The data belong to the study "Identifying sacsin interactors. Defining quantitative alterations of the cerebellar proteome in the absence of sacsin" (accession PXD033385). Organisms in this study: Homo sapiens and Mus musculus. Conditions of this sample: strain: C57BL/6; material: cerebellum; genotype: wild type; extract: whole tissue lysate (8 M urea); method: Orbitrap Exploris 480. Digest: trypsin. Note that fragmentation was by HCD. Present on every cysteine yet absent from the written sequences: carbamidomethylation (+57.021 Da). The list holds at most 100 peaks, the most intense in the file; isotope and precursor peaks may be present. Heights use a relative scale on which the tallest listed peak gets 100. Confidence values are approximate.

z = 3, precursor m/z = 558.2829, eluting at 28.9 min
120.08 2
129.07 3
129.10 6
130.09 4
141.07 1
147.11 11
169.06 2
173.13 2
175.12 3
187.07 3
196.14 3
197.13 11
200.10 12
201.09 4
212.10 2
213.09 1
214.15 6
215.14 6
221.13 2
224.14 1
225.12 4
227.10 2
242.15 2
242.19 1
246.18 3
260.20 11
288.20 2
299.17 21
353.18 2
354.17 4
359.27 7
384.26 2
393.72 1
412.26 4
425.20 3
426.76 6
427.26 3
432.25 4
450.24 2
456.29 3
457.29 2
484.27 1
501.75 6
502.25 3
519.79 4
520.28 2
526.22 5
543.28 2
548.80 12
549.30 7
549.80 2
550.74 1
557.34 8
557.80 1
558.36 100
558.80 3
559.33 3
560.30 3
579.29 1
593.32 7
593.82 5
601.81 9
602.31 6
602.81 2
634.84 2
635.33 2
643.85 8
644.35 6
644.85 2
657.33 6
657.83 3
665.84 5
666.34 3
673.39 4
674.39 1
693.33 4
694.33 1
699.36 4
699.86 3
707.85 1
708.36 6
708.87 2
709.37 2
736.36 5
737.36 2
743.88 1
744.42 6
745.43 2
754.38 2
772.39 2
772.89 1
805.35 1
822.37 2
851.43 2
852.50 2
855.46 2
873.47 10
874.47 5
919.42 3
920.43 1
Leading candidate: EGAETFADHREGILK (99%)
PTMs: none
Formula: C72H113N21O25
Calculated monoisotopic mass: 1671.8216 Da
Intensity explained: 22%
Bonds covered: 10 of 14
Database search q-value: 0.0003
Neutral mass: 1671.827 Da
Residues the ladder does not order: H9-I13
Peak annotations: imm F (120.08); y1-H2O (129.10); y1-NH3 (130.09); y1 (147.11); b2-H2O (169.06); b2 (187.07); y2-H2O (242.19); y2 (260.20); y7^2 (426.76); y7^2 isotope (427.26); y8^2 (484.27); y9^2 (519.79); y10^2 (593.32); y10^2 isotope (593.82); y11-H2O^2 (634.84); y11-NH3^2 (635.33); y11^2 (643.85); y11^2 isotope (644.35); y11^2 2nd isotope (644.85); y12-H2O^2 (699.36); y12-H2O^2 isotope (699.86); y12^2 (708.36); y12^2 isotope (708.87); y12^2 2nd isotope (709.37); y13^2 (743.88); y14^2 (772.39); y14^2 isotope (772.89); y7 (852.50)
Likely co-fragmented peptide: QIEALQGEVK (2+), giving b2 (242.15); y2 (246.18); y4 (432.25); y5 (560.30); y6 (673.39); y7 (744.42); y8 (873.47)